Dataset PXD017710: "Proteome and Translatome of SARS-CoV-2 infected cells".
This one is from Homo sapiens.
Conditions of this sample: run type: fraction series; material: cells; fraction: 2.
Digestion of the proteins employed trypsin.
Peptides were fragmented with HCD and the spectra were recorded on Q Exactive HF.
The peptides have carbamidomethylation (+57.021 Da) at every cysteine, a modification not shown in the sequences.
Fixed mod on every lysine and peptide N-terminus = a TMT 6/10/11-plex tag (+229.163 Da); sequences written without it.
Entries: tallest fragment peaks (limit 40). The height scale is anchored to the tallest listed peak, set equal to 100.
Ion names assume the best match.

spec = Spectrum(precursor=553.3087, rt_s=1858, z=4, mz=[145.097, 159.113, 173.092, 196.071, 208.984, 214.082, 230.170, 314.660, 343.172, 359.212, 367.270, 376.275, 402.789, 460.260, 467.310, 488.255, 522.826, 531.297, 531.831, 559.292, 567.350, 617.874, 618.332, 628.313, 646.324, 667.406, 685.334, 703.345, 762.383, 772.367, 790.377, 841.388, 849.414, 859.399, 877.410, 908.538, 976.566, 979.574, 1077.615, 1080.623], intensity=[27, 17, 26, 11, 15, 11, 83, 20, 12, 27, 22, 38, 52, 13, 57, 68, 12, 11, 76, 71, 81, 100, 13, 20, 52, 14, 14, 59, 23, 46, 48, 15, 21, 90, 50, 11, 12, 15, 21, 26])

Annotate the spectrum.
145.097	internal TA-CO
173.092	internal TA
230.170	tag ion
359.212	b1
367.270	y2++
376.275	y1
402.789	y3++
460.260	a2
467.310	y4++
488.255	b2
522.826	y5-H2O++
531.297	a3
531.831	y5++
559.292	b3
567.350	y6++
617.874	y7++
618.332	a4
628.313	b4-H2O
646.324	b4
667.406	y8++
685.334	b5-H2O
703.345	b5
762.383	a6
772.367	b6-H2O
790.377	b6
849.414	a7
859.399	b7-H2O
877.410	b7

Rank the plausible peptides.
EEASGSSVTAEEAKK - 99%

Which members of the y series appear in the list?
y1, y2, y3, y4, y5, y6, y7 and y8.